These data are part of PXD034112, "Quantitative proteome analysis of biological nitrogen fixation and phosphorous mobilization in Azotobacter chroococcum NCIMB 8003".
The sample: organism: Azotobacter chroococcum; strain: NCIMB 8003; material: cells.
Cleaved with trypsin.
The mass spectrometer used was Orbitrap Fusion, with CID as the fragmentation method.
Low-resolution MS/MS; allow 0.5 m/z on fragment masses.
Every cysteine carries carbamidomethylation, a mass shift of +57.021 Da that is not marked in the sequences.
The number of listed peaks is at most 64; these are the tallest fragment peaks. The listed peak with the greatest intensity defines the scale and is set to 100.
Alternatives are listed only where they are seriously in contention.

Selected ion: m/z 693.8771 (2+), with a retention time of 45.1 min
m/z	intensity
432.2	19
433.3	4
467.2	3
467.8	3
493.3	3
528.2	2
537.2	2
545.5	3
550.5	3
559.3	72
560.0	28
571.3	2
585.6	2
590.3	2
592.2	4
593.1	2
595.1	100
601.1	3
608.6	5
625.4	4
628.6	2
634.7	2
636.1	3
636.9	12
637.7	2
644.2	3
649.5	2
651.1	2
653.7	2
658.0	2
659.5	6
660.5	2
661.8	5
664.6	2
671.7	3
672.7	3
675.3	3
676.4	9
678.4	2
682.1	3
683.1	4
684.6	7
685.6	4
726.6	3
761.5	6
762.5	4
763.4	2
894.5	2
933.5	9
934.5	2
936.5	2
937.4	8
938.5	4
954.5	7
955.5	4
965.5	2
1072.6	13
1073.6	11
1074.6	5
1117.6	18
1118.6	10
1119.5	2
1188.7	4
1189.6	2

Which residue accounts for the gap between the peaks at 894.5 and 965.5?
The peaks are 71.0 apart, matching alanine (A) with residue mass 71.0.

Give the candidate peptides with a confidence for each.
VVAPSPTELAQM(+15.99)K
Est. probability: 0.99
Runners-up: none in contention

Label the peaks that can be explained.
493.3 y4; 559.3 y10^2; 595.1 y11^2; 894.5 b9; 933.5 y8; 934.5 y8+i; 965.5 b10; 1117.6 y10; 1118.6 y10+i; 1188.7 y11; 1189.6 y11+i

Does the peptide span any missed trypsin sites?
No.

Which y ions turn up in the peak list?
y4, y8, y10 and y11.

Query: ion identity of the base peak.
The signal at m/z 595.1 is annotated y11^2: the last 11 residues (APSPTELAQMK), charge 2+.

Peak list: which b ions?
b9 and b10.